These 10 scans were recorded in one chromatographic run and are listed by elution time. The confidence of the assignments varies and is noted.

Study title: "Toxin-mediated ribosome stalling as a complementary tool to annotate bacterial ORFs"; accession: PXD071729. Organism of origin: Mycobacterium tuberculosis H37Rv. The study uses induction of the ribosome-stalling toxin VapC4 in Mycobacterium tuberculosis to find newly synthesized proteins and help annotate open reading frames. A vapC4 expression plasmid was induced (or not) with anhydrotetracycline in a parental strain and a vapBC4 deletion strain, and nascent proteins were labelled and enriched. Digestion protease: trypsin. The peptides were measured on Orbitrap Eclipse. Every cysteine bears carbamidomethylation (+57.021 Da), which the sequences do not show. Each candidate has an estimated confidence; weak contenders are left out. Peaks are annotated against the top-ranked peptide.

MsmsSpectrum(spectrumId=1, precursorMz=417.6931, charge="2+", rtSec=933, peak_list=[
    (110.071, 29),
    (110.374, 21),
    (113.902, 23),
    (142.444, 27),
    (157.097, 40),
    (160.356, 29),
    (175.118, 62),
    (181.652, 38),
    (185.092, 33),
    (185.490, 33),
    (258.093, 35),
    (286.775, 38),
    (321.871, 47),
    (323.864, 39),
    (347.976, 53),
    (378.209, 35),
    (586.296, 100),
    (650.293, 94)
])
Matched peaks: 157.097: a2 | 175.118: y1 | 185.092: b2 | 586.296: y5-CH4SO | 650.293: y5
Candidate sequences: {"SPAQM[Oxidation]ER": "strong"}
Formula: C32H55N11O13S
Backbone bonds with an ion: 2 of 6
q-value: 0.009
From protein: Probable uroporphyrin-III C-methyltransferase HemD (Uroporphyrinogen III methylase) (Urogen III methylase) (SUMT) (Urogen III methylase) (UROM) (hemD, Q6MX34)
Residues the ladder does not order: S1-P2, A3-E6

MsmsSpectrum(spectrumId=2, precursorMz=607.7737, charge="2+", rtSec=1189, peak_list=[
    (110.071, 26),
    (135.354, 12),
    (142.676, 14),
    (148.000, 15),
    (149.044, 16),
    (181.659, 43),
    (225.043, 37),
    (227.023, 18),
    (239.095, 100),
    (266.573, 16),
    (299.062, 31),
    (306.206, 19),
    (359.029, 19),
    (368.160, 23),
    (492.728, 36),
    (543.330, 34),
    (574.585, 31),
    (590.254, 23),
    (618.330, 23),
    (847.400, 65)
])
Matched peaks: 110.071: Imm-H | 368.160: b3 | 492.728: y9 2+ | 618.330: y6 | 847.400: y8
Candidate sequences: {"[Acetyl]-STHNDSAPTSR": "strong"}
Formula: C47H75N17O21
Backbone bonds with an ion: 3 of 10
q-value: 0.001
From protein: TVP38/TMEM64 family membrane protein Rv0625c (Rv0625c, P9WFS5)
Residues the ladder does not order: S1-T2, N4-D5, S6-R11

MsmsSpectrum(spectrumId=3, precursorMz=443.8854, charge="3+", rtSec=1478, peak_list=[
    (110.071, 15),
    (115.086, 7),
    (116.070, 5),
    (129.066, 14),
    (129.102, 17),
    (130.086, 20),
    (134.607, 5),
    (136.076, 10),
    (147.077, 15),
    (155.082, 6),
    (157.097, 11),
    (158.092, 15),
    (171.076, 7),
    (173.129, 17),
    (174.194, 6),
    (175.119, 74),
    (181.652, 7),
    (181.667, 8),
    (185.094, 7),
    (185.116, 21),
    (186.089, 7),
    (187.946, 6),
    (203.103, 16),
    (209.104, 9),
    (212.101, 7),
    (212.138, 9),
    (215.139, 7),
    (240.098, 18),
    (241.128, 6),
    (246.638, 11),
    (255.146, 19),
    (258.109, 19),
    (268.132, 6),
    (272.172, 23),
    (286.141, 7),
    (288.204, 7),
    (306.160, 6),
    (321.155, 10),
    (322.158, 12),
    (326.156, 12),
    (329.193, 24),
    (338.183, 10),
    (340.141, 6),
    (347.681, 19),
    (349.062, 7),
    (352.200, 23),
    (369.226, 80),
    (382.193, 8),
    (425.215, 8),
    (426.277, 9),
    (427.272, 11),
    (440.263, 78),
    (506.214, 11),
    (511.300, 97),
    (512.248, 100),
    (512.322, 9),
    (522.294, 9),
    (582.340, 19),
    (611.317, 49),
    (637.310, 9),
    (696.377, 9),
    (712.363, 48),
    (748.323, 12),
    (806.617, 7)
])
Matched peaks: 158.092: y1-NH3 | 175.119: y1 | 185.094: b2-H2O | 185.116: y3 2+ | 186.089: internal NA | 203.103: b2 | 255.146: y2-NH3 | 272.172: y2 | 286.141: b3-H2O | 352.200: y3-NH3 | 369.226: y3 | 440.263: y4 | 506.214: b5 | 511.300: y5 | 582.340: y6 | 696.377: y7
Candidate sequences: {"TTTSDQNAAAPPR": "very strong"}
Formula: C53H88N18O22
Backbone bonds with an ion: 9 of 12
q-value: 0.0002
From protein: Conserved protein (Rv0925c, I6Y946)
Residues the ladder does not order: T3-D5

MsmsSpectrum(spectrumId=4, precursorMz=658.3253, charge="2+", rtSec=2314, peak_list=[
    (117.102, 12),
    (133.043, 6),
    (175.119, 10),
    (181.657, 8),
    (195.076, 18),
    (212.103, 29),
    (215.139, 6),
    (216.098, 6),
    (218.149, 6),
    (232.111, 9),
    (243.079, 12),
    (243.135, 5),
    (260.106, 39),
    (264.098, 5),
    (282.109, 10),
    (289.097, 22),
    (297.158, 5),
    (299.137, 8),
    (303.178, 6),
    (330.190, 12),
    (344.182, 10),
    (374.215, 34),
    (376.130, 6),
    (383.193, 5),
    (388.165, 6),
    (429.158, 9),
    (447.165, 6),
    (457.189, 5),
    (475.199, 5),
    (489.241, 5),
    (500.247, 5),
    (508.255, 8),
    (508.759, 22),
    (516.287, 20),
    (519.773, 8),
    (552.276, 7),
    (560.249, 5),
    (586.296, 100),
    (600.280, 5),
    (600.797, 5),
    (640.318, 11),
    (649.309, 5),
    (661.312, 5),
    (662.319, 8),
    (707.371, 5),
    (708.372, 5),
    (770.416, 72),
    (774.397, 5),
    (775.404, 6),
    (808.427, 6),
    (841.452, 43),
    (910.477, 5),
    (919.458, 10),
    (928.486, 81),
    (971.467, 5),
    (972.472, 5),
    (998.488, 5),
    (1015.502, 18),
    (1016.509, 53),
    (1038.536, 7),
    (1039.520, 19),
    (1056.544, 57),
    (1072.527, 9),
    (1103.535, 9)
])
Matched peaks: 133.043: Imm-C(cam) | 175.119: y1 | 216.098: internal QS | 232.111: a2 | 260.106: b2 | 289.097: internal CQ | 303.178: y2 | 374.215: y3 | 376.130: internal CQS | 388.165: b3 | 447.165: internal CQSA | 457.189: b4-H2O | 475.199: b4 | 489.241: y4 | 519.773: y10-H2O 2+ | 586.296: y5 | 600.280: y11-NH3 2+ | 770.416: y7 | 841.452: y8 | 910.477: y9-H2O | 928.486: y9 | 1038.536: y10-H2O | 1039.520: y10-NH3 | 1056.544: y10
Candidate sequences: {"VCQSALAPDAQR": "very strong"}
Formula: C53H90N18O19S
Backbone bonds with an ion: 9 of 11
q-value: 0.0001
From protein: (2E,6E)-farnesyl diphosphate synthase (idsA2, O53507)
Residues the ladder does not order: V1-C2, L6-A7
Likely also present: NPSPGSLDEAQAK (2+), giving 212.103: b2 | 218.149: y2 | 299.137: b3 | 661.312: y6 | 774.397: y7 | 1015.502: y10

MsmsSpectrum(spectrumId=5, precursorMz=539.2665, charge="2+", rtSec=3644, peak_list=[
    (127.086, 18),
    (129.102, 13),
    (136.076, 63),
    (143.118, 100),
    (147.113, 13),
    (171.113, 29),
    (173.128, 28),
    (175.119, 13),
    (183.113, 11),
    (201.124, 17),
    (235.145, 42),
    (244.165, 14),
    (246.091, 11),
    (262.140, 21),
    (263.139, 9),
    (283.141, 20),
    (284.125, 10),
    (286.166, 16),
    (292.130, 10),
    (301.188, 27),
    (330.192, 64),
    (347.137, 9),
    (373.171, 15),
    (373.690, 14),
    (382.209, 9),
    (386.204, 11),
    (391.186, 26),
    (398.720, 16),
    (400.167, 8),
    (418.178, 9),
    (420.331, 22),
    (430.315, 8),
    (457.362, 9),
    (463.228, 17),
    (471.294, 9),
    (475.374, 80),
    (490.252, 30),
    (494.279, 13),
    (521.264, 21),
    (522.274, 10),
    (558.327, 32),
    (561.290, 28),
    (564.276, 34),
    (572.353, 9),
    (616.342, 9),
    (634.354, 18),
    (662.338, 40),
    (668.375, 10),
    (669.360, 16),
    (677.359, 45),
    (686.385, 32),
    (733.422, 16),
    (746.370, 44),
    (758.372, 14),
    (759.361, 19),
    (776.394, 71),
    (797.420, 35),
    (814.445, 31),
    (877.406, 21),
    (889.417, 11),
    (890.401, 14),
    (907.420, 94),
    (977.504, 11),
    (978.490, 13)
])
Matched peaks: 129.102: y1-H2O | 147.113: y1 | 173.128: a2 | 183.113: b2-H2O | 201.124: b2 | 373.690: y7 2+ | 746.370: y7 | 877.406: y8
Candidate sequences: {"VTMPDSNSVK": "strong"}
Formula: C44H76N12O17S
Backbone bonds with an ion: 3 of 9
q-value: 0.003
From protein: 2,3,4,5-tetrahydropyridine-2,6-dicarboxylate N-succinyltransferase (dapD, P9WP21)
Residues the ladder does not order: V1-T2, P4-V9
Likely also present: VYQQSGLGPK (2+), giving 244.165: y2 | 263.139: b2 | 301.188: y3 | 471.294: y5 | 558.327: y6 | 686.385: y7 | 776.394: b7 | 814.445: y8 | 977.504: y9

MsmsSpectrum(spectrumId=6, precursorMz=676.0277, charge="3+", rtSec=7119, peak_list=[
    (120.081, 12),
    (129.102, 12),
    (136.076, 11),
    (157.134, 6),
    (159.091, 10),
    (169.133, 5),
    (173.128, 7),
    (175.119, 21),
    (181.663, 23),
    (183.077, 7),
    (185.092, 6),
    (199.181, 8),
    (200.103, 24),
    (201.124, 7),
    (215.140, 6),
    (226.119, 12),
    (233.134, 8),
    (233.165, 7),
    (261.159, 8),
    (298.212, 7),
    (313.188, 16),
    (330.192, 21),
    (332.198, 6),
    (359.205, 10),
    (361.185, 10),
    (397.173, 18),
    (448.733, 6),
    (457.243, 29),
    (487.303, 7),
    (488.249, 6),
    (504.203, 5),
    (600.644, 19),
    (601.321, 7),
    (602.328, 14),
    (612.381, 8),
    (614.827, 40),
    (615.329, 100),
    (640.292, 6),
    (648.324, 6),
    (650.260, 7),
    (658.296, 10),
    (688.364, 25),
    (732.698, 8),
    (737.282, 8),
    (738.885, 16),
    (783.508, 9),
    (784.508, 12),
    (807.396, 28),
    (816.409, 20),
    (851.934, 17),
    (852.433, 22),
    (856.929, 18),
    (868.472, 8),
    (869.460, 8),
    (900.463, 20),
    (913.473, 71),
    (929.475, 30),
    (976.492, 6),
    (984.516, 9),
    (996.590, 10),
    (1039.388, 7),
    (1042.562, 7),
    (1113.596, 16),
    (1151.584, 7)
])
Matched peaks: 120.081: Imm-F | 175.119: y1 | 298.212: internal ALL | 359.205: y3 | 448.733: y8-NH3 2+ | 457.243: y8 2+ | 488.249: y4 | 601.321: y5 | 688.364: y6 | 816.409: y7 | 913.473: y8 | 929.475: b9 | 984.516: y9 | 1042.562: b10 | 1113.596: b11
Candidate sequences: {"KFEPGEGALLAPQSIEPSR": "very strong"}
Formula: C90H144N24O29
Backbone bonds with an ion: 9 of 18
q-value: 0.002
From protein: Probable conserved Mce associated protein (Rv0177, O07421)
Residues the ladder does not order: K1-L9, P17-S18

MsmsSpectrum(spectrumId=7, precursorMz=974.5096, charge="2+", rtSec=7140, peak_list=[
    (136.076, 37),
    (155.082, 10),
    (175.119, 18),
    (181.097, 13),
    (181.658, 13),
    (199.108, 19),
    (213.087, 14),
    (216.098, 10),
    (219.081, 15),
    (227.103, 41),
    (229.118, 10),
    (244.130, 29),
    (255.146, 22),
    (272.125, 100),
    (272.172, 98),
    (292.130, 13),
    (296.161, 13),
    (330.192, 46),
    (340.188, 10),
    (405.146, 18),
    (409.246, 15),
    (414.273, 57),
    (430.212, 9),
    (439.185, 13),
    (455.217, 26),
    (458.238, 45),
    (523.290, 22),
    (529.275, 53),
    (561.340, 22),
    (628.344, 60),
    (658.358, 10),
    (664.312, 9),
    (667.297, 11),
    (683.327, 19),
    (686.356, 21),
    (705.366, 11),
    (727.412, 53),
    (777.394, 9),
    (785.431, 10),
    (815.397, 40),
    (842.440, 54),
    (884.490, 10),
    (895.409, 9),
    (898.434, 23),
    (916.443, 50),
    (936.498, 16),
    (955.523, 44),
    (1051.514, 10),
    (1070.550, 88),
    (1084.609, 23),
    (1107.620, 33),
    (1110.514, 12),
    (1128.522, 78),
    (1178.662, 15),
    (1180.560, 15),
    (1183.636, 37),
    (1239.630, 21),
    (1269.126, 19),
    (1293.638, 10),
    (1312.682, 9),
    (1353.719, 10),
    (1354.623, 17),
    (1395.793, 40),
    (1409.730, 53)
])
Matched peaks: 136.076: Imm-Y | 175.119: y1 | 936.498: y8 | 1051.514: y9 | 1180.560: y10 | 1293.638: y11
Candidate sequences: {"ALGVATAALEDSLAYAQQR": "moderate", "M[Oxidation]AADFPTISLVNSVNPVR at M+1": "very weak"}
Likely also present: DGVIPPTLNYETPDPEIDLDVVAGEPR (3+), giving 272.125: b3 | 272.172: y2 | 458.238: y4 | 529.275: y5 | 628.344: y6 | 727.412: y7 | 842.440: y8 | 955.523: y9 | 1070.550: b10 | 1183.636: y11 | 1312.682: y12 | 1409.730: y13

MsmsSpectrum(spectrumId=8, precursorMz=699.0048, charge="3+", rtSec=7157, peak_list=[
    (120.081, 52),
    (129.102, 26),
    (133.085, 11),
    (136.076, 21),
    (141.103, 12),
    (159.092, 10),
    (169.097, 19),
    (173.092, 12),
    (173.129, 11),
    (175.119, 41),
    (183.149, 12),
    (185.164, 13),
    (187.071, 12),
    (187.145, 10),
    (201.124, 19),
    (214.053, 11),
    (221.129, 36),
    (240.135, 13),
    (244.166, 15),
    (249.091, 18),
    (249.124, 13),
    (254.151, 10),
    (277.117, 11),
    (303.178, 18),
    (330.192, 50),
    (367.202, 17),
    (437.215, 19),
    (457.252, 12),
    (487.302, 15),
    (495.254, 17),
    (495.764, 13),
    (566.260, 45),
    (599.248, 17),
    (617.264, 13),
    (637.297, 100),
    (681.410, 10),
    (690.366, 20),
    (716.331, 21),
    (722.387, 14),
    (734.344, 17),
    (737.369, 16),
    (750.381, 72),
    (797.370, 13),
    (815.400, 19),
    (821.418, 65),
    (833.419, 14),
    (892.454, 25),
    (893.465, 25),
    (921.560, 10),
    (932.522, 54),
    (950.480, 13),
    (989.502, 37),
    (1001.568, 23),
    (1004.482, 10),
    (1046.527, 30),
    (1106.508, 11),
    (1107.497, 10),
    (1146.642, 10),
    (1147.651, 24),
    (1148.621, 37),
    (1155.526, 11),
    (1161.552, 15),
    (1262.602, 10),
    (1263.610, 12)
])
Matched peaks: 120.081: Imm-F | 141.103: internal PA-CO | 169.097: internal PA | 173.092: internal AT | 173.129: internal TV-CO | 175.119: y1 | 187.071: b2 | 201.124: internal TV | 240.135: internal PAA | 249.124: internal FE-CO | 277.117: internal FE | 437.215: y3 | 495.254: y9 2+ | 566.260: y4 | 617.264: b6-H2O | 637.297: y5 | 716.331: b7-H2O | 734.344: b7 | 750.381: y6 | 815.400: b8-H2O | 821.418: y7 | 833.419: b8 | 892.454: y8 | 893.465: y8 isotope | 989.502: y9 | 1046.527: y10 | 1106.508: b11 | 1161.552: y11 | 1262.602: y12 | 1263.610: y12 isotope
Candidate sequences: {"EGFEATVVTDGPAALAEFDR": "very strong"}
Formula: C92H139N23O33
Backbone bonds with an ion: 13 of 19
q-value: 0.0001
From protein: Sensory transduction protein RegX3 (regX3, P9WGL9)
Residues the ladder does not order: E1-G2, F3-V7, F18-D19

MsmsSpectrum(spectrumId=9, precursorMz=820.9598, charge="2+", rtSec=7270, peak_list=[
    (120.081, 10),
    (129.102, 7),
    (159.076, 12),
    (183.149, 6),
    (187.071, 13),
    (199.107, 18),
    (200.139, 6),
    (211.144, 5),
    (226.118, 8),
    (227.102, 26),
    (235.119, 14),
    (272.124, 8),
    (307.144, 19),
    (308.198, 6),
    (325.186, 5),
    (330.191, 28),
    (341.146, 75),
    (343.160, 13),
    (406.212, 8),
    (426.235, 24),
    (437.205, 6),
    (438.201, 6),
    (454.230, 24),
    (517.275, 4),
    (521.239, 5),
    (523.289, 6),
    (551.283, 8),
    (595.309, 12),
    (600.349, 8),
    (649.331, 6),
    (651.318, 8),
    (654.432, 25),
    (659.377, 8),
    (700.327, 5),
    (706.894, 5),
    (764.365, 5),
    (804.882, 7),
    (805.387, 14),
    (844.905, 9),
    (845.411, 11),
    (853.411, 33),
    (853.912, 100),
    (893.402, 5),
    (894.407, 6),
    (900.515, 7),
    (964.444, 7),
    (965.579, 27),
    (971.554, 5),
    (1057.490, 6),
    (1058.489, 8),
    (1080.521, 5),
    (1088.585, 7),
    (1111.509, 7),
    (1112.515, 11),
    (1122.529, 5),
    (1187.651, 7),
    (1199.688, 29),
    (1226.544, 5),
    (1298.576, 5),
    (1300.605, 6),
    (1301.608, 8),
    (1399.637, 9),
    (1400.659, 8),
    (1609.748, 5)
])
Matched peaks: 272.124: b3 | 343.160: b4 | 600.349: y11 2+ | 654.432: y6 | 965.579: y9 | 1199.688: y11
Candidate sequences: {"AEAAVPHPVDPIVLGR": "strong"}
Formula: C74H121N21O21
Backbone bonds with an ion: 5 of 15
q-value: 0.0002
From protein: Uncharacterized response regulatory protein Rv3143 (Rv3143, P9WGL7)
Residues the ladder does not order: A1-A3, P6-H7, P8-D10, P11-R16
Likely also present: DAIPENLPPLTADFAEDKDVCK (3+), giving 187.071: b2 | 307.144: y2 | 406.212: y3 | 521.239: y4 | 649.331: y5 | 764.365: y6 | 893.402: y7 | 964.444: y8 | 1111.509: y9 | 1226.544: y10

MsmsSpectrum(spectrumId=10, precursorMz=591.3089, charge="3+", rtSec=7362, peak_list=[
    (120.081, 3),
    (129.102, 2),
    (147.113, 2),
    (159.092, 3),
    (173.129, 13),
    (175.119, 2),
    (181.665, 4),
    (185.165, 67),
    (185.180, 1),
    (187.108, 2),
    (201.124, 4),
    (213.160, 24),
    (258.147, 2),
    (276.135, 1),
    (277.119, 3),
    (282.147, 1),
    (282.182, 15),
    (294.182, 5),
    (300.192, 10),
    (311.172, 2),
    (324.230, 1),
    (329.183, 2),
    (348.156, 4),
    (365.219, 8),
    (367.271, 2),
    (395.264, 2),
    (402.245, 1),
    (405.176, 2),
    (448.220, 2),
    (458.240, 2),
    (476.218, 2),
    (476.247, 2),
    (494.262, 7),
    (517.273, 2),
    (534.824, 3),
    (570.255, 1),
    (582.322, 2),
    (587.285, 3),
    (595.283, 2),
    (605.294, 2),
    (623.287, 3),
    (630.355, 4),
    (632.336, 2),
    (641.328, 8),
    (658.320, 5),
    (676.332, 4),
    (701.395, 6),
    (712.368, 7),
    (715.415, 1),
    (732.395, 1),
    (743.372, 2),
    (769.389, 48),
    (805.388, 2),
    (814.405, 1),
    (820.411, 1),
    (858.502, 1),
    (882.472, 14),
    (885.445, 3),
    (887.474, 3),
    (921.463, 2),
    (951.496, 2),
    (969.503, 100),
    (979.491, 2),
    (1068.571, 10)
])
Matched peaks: 159.092: Imm-W | 175.119: y1 | 311.172: b3-H2O | 329.183: b3 | 402.245: y3 | 517.273: y4 | 630.355: y5 | 701.395: y6 | 743.372: b8 | 814.405: b9 | 885.445: b10 | 887.474: y7
Candidate sequences: {"KAEGQTGAAAWALDNLR": "strong"}
Formula: C76H122N24O25
Backbone bonds with an ion: 9 of 16
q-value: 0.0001
From protein: Uncharacterized protein Rv2219 (Rv2219, P9WLI1)
Residues the ladder does not order: K1-E3, G4-A8, N15-L16
Likely also present: IVSIGAFEAFK (2+), giving 147.113: y1 | 213.160: b2 | 294.182: y2 | 300.192: b3 | 365.219: y3 | 494.262: y4 | 641.328: y5 | 712.368: y6 | 769.389: y7 | 882.472: y8 | 969.503: y9 | 1068.571: y10